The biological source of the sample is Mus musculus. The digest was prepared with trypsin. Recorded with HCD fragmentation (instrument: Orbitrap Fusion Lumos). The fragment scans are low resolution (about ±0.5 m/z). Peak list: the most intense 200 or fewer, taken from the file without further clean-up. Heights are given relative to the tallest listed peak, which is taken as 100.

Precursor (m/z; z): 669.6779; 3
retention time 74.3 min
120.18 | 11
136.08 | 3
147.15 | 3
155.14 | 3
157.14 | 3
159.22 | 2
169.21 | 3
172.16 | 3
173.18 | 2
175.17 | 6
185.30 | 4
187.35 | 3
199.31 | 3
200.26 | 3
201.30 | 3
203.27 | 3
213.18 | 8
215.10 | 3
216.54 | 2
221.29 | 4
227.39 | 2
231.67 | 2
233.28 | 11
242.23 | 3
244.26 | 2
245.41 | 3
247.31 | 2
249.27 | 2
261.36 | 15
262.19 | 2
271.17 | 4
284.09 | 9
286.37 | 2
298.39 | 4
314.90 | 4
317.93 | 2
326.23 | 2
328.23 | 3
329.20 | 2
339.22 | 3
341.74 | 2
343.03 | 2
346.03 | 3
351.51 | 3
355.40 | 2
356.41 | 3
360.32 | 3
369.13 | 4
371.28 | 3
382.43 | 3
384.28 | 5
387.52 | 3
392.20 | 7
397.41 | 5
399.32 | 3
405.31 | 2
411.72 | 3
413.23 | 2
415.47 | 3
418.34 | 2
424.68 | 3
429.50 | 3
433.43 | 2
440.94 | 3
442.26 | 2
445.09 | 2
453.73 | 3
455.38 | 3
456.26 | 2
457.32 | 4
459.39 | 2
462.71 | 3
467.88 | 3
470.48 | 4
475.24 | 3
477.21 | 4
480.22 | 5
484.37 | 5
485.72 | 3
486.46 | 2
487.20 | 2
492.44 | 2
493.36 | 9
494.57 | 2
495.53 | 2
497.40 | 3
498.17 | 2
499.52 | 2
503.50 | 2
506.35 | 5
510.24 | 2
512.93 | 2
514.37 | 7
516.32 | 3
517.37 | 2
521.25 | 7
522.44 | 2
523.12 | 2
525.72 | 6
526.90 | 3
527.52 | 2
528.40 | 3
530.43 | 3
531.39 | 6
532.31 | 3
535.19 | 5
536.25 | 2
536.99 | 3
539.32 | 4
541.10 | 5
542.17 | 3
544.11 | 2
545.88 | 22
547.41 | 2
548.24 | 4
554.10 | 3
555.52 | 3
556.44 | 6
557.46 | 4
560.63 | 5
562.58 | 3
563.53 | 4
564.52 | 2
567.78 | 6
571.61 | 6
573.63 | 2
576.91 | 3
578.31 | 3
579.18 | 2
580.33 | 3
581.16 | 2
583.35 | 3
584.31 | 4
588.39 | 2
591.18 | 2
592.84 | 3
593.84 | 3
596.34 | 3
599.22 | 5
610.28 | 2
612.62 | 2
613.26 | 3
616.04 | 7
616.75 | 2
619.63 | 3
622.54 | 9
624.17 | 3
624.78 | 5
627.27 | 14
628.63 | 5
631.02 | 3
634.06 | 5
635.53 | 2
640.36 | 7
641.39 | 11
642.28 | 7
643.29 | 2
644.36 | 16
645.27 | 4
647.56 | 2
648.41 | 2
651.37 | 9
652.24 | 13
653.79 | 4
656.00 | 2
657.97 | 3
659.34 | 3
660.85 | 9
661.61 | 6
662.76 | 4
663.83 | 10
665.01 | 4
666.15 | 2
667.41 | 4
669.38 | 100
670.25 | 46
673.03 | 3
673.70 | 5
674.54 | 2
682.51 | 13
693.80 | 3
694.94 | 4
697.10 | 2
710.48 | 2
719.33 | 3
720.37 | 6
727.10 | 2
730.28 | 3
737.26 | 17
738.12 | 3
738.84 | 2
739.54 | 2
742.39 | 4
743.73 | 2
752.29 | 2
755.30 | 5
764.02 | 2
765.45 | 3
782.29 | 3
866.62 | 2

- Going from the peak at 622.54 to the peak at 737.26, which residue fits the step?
  The residue mass of aspartate (D) is 115.03, which matches the gap of 114.72.

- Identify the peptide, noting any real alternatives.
  LFVGNLPADITEDEFK(carb)R (90%)

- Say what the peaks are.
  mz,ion
737.26,y5
644.36,b6
261.36,b2
682.51,y11++
233.28,a2
120.18,immonium F
663.83,parent-H2O+++
622.54,y4
493.36,y3
521.25,b10++
531.39,b5
175.17,y1
645.27,b6 M+1
738.12,y5 M+1
532.31,b5 M+1
360.32,b3

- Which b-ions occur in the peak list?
  b2, b3, b5, b6 and b10.

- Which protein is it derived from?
  Splicing factor, proline- and glutamine-rich (Sfpq, Q8VIJ6), residues 291 to 307.